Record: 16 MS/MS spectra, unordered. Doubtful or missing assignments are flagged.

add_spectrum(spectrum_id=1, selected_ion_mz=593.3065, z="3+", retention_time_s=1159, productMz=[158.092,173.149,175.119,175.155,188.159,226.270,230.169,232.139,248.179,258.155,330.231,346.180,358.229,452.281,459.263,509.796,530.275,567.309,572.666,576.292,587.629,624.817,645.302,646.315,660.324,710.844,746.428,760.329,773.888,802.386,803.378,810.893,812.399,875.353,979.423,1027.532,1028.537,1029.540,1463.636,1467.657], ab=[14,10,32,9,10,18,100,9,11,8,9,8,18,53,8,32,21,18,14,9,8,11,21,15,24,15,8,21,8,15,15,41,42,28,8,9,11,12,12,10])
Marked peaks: y1 = 175.119; y2 = 232.139; y3 = 346.180; y4 = 459.263; y6²⁺ = 452.281; y7²⁺ = 509.796; y8²⁺ = 567.309; y9²⁺ = 624.817; y11²⁺ = 710.844; b1 = 358.229; b3 = 530.275; b4 = 645.302; b5 = 760.329; b6 = 875.353; b8²⁺ = 660.324; b10²⁺ = 773.888; y1-NH3 = 158.092; a1 = 330.231; precursor-NH3³⁺ = 587.629; intact tag = 230.169
Candidate: (+229.16)-QGDDDDSK(+229.16)INGR - high, 99%
Calculated mass: 1776.9008 Da
Backbone bonds with an ion: 9 of 11
Residues the ladder does not order: G2-D3, S7-K8

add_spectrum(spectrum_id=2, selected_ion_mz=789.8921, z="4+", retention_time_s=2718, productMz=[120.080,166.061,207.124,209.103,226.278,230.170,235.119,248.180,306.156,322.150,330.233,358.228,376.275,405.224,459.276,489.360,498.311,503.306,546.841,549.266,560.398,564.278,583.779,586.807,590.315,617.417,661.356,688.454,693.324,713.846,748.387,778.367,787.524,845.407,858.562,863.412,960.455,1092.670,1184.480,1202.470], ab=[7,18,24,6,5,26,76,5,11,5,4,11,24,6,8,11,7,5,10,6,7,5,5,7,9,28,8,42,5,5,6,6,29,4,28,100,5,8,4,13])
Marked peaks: y1 = 376.275; y2 = 489.360; y3 = 560.398; y4 = 617.417; y5 = 688.454; y6 = 787.524; y7 = 858.562; y8²⁺ = 498.311; y9 = 1092.670; y9²⁺ = 546.841; b1 = 358.228; b2 = 459.276; b3 = 590.315; b4 = 661.356; b5 = 748.387; b6 = 863.412; b7 = 960.455; b8²⁺ = 549.266; b11²⁺ = 713.846; b12²⁺ = 778.367; b6-H2O = 845.407; b9-H2O²⁺ = 583.779; a1 = 330.233; internal PH-CO = 207.124; internal HA = 209.103; internal PH = 235.119; internal PHA = 306.156; internal PHS = 322.150; internal PHAV = 405.224; internal PHSLE = 564.278; internal PHSLEE = 693.324; imm F = 120.080; intact tag = 230.170
Candidate: (+229.16)-QTMASDPHSLEEFC(+57.02)SDPHAVAGALK(+229.16) - high, 99%
Calculated mass: 3155.5422 Da
Backbone bonds with an ion: 19 of 24
Residues the ladder does not order: S9-E11, F13-D16

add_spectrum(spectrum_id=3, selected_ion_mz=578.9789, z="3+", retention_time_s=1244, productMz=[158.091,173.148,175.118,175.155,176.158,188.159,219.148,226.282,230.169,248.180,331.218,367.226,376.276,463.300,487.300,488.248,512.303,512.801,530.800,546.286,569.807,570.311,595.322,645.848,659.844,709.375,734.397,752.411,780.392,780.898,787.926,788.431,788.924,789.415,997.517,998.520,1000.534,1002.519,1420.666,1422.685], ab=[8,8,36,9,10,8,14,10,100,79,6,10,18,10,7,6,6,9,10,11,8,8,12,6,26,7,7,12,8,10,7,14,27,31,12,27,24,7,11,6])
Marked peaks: y1 = 175.118; y4 = 546.286; b1 = 331.218; b5²⁺ = 530.800; b6²⁺ = 595.322; b7²⁺ = 659.844; b9²⁺ = 780.898; y1-NH3 = 158.091; intact tag = 230.169
Candidate: (+229.16)-TK(+229.16)ENEEELER - high, 98%
Calculated mass: 1733.9201 Da
Backbone bonds with an ion: 5 of 9
Residues the ladder does not order: K2-E5, L8-E9

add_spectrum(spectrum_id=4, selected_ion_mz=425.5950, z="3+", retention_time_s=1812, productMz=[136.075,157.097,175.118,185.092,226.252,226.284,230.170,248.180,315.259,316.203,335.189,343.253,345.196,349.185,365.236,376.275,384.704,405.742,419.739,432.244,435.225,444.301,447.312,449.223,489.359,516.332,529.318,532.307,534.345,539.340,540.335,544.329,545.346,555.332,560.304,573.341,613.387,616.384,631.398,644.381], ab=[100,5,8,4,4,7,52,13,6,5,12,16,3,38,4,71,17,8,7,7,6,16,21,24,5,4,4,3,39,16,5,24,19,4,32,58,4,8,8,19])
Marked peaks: y1 = 376.275; y2 = 447.312; y3 = 534.345; y4 = 631.398; y4²⁺ = 316.203; b1 = 343.253; b2 = 444.301; b3 = 573.341; b4 = 644.381; y3-H2O = 516.332; y4-H2O = 613.387; b3-H2O = 555.332; a1 = 315.259; a3 = 545.346; a4 = 616.384; internal PS-CO = 157.097; internal PS = 185.092; intact tag = 230.170
Candidate: (+229.16)-LTEAPSAK(+229.16) - high, 99%
Calculated mass: 1273.7647 Da
Backbone bonds with an ion: 7 of 7
Residues the ladder does not order: none

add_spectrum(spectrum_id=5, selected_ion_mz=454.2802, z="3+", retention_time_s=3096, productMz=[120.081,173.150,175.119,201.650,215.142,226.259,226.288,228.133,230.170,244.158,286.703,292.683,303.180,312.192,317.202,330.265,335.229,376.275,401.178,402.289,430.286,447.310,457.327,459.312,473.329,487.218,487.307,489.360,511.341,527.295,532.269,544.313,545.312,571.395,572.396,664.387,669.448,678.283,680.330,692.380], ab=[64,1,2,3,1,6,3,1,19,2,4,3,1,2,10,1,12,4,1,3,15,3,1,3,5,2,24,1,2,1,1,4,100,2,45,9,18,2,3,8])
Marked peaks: y1 = 376.275; y2 = 473.329; y3 = 572.396; y3²⁺ = 286.703; y4 = 669.448; y4²⁺ = 335.229; b4 = 692.380; a1 = 317.202; a4 = 664.387; imm F = 120.081; intact tag = 230.170
Candidate: (+229.16)-DFSLPVPK(+229.16) - medium, 75%

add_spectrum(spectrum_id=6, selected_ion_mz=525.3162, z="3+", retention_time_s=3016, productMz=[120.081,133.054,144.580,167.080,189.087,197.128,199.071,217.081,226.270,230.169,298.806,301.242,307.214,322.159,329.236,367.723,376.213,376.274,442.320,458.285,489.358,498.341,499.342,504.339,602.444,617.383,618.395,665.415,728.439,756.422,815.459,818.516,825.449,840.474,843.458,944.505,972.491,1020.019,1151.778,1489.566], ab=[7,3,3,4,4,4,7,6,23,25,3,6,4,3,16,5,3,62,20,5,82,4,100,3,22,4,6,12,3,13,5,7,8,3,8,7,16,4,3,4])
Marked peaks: y1 = 376.274; y2 = 489.358; y3 = 602.444; y5 = 818.516; b1 = 329.236; b2 = 442.320; b3 = 499.342; b5 = 756.422; b6 = 843.458; b7 = 972.491; b6-H2O = 825.449; a1 = 301.242; a6 = 815.459; a7 = 944.505; internal SE-CO = 189.087; internal SE-H2O = 199.071; internal SE = 217.081; intact tag = 230.169
Candidate: (+229.16)-VLGPC(+57.02)SEILK(+229.16) - high, 99%
Calculated mass: 1572.9315 Da
Backbone bonds with an ion: 8 of 9
Residues the ladder does not order: P4-C5

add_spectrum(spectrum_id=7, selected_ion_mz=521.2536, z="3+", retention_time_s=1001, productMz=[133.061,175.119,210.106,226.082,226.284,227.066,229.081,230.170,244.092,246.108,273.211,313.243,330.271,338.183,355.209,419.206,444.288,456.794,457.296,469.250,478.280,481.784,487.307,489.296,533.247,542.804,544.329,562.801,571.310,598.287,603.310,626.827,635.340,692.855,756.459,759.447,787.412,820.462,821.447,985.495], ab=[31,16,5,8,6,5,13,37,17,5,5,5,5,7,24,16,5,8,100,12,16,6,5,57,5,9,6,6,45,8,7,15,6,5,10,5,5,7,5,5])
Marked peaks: y1 = 175.119; y3 = 419.206; y3²⁺ = 210.106; y4 = 533.247; y8²⁺ = 603.310; b2 = 229.081; y3-CH4SO = 355.209; y4-CH4SO = 469.250; y8-CH4SO²⁺ = 571.310; intact tag = 230.170
Candidate: (+42.01)-ADQGEK(+229.16)ENPM(+15.99)R - fairly high, 90%
Calculated mass: 1560.7405 Da
Backbone bonds with an ion: 5 of 10
Residues the ladder does not order: A1-D2, G4-E7, P9-M10

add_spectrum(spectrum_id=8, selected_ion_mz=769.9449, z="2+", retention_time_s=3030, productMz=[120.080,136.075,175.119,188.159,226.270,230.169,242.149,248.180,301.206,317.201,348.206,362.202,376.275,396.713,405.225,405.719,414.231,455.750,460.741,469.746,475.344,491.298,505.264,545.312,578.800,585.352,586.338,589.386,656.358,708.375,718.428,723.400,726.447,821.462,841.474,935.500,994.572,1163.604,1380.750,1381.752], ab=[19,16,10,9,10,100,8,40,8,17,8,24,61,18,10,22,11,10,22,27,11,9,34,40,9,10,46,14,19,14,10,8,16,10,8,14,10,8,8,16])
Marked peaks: y1 = 376.275; y2 = 491.298; y4 = 718.428; y6 = 994.572; b1 = 317.201; b3 = 545.312; b4 = 708.375; b5 = 821.462; b6 = 935.500; b8 = 1163.604; internal LDYL = 505.264; imm Y = 136.075; intact tag = 230.169
Candidate: (+229.16)-SLDYLNLDK(+229.16) - high, 99%
Calculated mass: 1537.8758 Da
Backbone bonds with an ion: 7 of 8
Residues the ladder does not order: L2-D3

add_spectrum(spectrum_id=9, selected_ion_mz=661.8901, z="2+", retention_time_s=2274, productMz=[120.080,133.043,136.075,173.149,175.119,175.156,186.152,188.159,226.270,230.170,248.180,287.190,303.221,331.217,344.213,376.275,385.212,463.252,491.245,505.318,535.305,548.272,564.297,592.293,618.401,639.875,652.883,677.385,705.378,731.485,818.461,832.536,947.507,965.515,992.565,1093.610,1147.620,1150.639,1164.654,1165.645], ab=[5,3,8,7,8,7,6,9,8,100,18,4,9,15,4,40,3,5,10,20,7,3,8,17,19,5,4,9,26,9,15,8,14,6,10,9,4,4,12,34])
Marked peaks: y1 = 376.275; y2 = 505.318; y3 = 618.401; y4 = 731.485; y5 = 832.536; y6 = 992.565; b1 = 331.217; b2 = 491.245; b3 = 592.293; b4 = 705.378; b5 = 818.461; b6 = 947.507; a1 = 303.221; a2 = 463.252; a3 = 564.297; a4 = 677.385; precursor-H2O²⁺ = 652.883; imm C(cam) = 133.043; intact tag = 230.170
Candidate: (+229.16)-TC(+57.02)TLLEK(+229.16) - high, 99%
Calculated mass: 1321.7681 Da
Backbone bonds with an ion: 6 of 6
Residues the ladder does not order: none

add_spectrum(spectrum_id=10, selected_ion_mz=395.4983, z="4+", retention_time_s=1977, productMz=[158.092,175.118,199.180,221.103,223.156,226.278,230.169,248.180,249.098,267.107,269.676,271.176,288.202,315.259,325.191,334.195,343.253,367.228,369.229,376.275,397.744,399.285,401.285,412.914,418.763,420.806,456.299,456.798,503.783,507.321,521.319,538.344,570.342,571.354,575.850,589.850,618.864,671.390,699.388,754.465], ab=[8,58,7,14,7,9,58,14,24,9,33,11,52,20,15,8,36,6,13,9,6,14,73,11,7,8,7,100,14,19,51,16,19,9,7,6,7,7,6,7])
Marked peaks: y1 = 175.118; y2 = 288.202; y3 = 401.285; y4 = 538.344; y4²⁺ = 269.676; y5²⁺ = 334.195; y7²⁺ = 570.342; y8²⁺ = 618.864; y8³⁺ = 412.914; b1 = 343.253; b3²⁺ = 399.285; b4²⁺ = 456.798; b5²⁺ = 521.319; b6²⁺ = 589.850; y1-NH3 = 158.092; y2-NH3 = 271.176; y5-H2O²⁺ = 325.191; a1 = 315.259; internal EH-H2O = 249.098; internal EH = 267.107; internal PK(+229.16)DE = 699.388; intact tag = 230.169
Candidate: (+229.16)-IPK(+229.16)DEHILR - high, 99%
Calculated mass: 1577.9659 Da
Backbone bonds with an ion: 8 of 8
Residues the ladder does not order: none

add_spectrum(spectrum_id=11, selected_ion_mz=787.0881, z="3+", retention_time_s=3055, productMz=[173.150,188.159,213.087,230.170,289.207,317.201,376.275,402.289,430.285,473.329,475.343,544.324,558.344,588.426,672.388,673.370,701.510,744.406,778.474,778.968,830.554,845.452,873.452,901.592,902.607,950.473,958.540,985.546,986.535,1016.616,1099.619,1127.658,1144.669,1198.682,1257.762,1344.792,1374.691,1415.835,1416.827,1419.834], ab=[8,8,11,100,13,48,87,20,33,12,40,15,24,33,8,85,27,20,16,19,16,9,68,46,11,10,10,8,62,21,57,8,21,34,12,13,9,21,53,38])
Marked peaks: y9 = 950.473; y13 = 1374.691; b4 = 544.324; b9 = 985.546; intact tag = 230.170
Candidate: (+229.16)-AVGSPATATPDLVSMATTQGVR - low, 60%

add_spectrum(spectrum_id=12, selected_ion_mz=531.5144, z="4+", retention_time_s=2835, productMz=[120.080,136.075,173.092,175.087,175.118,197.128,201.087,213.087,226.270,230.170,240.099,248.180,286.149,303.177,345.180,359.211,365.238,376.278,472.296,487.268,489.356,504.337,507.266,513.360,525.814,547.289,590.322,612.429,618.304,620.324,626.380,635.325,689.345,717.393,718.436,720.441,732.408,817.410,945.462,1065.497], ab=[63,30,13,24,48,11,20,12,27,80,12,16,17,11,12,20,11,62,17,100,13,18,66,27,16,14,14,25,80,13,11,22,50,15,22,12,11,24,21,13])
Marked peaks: y1 = 175.118; y2 = 303.177; y4 = 507.266; y5 = 635.325; y9 = 1065.497; b1 = 359.211; b2 = 487.268; b3 = 618.304; b4 = 689.345; b5 = 817.410; b6 = 945.462; y2-NH3 = 286.149; a3 = 590.322; internal AE-CO = 173.092; internal AE = 201.087; imm F = 120.080; intact tag = 230.170
Candidate: (+229.16)-EQMAQQLAEETQGFQR - high, 99%
Calculated mass: 2122.0316 Da
Backbone bonds with an ion: 11 of 15
Residues the ladder does not order: A8-T11, G13-F14

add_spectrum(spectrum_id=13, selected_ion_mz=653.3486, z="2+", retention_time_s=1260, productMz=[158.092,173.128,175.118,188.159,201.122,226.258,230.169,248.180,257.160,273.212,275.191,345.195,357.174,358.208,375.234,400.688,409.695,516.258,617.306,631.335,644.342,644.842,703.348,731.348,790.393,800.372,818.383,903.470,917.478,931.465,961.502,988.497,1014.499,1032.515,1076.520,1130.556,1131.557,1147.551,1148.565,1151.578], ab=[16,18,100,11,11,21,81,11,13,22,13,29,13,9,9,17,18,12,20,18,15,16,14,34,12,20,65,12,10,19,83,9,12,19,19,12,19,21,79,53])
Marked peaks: y1 = 175.118; y3 = 375.234; y10 = 961.502; b1 = 345.195; b4 = 516.258; b5 = 617.306; b6 = 731.348; b7 = 818.383; b8 = 931.465; b9 = 1032.515; y1-NH3 = 158.092; y2-NH3 = 257.160; y3-NH3 = 358.208; b7-H2O = 800.372; b9-H2O = 1014.499; a8 = 903.470; precursor-H2O²⁺ = 644.342; precursor-NH3²⁺ = 644.842; internal SI-CO = 173.128; internal SI = 201.122; intact tag = 230.169
Candidate: (+229.16)-DGGGTNSITVR - high, 99%
Calculated mass: 1304.6887 Da
Backbone bonds with an ion: 8 of 10
Residues the ladder does not order: none

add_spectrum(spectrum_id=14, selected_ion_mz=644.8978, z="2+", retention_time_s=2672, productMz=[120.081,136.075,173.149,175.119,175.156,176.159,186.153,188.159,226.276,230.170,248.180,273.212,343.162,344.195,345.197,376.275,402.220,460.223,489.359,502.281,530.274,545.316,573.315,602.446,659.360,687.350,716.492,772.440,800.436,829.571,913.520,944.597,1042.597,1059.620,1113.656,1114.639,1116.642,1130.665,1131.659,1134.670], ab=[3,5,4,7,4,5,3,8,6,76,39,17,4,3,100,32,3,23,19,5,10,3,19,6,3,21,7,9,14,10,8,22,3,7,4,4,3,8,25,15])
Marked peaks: y1 = 376.275; y2 = 489.359; y4 = 716.492; y5 = 829.571; y6 = 944.597; b1 = 345.197; b2 = 460.223; b5 = 800.436; b6 = 913.520; a3 = 545.316; a5 = 772.440; intact tag = 230.170
Candidate: (+229.16)-DDIVQLK(+229.16) - high, 98%
Calculated mass: 1287.7804 Da
Backbone bonds with an ion: 5 of 6
Residues the ladder does not order: V4-Q5

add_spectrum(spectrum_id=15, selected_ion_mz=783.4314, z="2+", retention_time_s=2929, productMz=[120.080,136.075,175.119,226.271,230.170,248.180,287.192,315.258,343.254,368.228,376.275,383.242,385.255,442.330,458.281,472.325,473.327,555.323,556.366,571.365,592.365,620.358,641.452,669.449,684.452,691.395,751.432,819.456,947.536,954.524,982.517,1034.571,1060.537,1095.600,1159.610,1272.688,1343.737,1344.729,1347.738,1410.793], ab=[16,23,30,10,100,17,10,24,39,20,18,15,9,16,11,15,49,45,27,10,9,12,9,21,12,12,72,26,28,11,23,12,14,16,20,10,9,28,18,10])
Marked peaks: y1 = 175.119; y3 = 385.255; b1 = 343.254; b3 = 556.366; b4 = 669.449; b6 = 947.536; b7 = 1034.571; y3-NH3 = 368.228; y5-CH4SO = 555.323; y9-CH4SO = 1060.537; y10-CH4SO = 1159.610; a1 = 315.258; a4 = 641.452; precursor-CH4SO²⁺ = 751.432; imm Y = 136.075; intact tag = 230.170
Candidate: (+229.16)-LVNIYDSM(+15.99)PLR - high, 99%
Calculated mass: 1564.8486 Da
Backbone bonds with an ion: 7 of 10
Residues the ladder does not order: V2-N3, Y5-D6, P9-L10

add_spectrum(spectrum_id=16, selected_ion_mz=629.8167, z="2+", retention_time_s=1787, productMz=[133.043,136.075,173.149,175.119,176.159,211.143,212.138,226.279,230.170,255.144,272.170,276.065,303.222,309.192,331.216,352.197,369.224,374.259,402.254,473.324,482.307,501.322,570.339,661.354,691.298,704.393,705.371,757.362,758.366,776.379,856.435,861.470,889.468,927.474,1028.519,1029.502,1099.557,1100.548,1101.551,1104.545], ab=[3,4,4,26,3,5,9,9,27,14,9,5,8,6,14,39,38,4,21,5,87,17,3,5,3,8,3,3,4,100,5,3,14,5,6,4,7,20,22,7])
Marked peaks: y1 = 175.119; b5 = 705.371; y6-NH3 = 691.298; imm Y = 136.075; intact tag = 230.170
Candidate: (+229.16)-SFSPGSYER - fairly high, 90%
Calculated mass: 1257.6193 Da
Backbone bonds with an ion: 2 of 8
Residues the ladder does not order: S1-G5, S6-E8

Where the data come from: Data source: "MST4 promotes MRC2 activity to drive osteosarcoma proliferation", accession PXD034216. This sample is of Homo sapiens origin. Experimental condition: strain: SaOS-2; material: osteosarcoma cells; tmt mix: MST4 overexpression and empty vector control, three replicates each. Digestion of the proteins employed trypsin. Mass spectrometer: Orbitrap Fusion. Fragmentation method: HCD.